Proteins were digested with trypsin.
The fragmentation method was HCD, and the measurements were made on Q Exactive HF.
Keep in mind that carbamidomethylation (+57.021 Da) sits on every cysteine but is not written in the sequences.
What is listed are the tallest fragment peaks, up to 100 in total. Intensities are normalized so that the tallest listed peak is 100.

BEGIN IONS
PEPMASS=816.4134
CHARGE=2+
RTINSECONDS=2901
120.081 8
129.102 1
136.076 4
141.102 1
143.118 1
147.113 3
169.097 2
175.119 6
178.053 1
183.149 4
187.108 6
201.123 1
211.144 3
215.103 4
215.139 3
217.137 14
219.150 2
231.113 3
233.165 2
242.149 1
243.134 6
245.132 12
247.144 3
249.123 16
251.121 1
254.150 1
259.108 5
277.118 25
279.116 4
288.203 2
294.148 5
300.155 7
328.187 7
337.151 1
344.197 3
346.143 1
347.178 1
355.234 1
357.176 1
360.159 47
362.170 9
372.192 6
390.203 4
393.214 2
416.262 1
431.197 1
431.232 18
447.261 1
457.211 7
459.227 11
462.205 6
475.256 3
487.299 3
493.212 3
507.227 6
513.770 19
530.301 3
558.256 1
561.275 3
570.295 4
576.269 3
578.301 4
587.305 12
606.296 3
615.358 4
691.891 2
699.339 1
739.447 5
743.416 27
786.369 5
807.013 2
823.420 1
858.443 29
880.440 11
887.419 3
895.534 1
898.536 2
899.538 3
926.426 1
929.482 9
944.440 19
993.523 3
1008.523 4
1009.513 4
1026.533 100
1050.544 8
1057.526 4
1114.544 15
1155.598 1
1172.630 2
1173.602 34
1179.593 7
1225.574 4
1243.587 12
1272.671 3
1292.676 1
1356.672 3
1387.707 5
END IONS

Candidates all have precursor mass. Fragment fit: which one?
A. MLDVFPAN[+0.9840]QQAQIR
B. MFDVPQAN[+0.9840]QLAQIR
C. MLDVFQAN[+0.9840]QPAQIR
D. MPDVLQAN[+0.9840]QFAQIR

A = MLDVFPAN[+0.9840]QQAQIR. b and y ions matched to peaks: 18 for A, 6 for B, 14 for C and 4 for D.

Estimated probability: 99%
Explained peaks: 175.119 -> y1 +R, 288.203 -> y2 +I, 416.262 -> y3 +Q, 487.299 -> y4 +A, 615.358 -> y5 +Q, 743.416 -> y6 +Q, 858.443 -> y7 +N[+0.9840], 929.482 -> y8 +A, 1026.533 -> y9 +P, 513.770 -> y9++, 1173.602 -> y10 +F, 587.305 -> y10++, 1272.671 -> y11 +V, 1387.707 -> y12 +D, 245.132 -> b2 +ML, 360.159 -> b3 +D, 459.227 -> b4 +V, 606.296 -> b5 +F, 1009.513 -> y9-NH3, 217.137 -> a2, 431.232 -> a4, 578.301 -> a5, 141.102 -> int. PA-CO, 169.097 -> int. PA, 187.108 -> int. DV-CO, 215.103 -> int. DV, 219.150 -> int. VF-CO, 242.149 -> int. QI, 247.144 -> int. VF, 328.187 -> int. LDV, 344.197 -> int. VFP, 362.170 -> int. DVF, 475.256 -> int. LDVF, 120.081 -> imm. F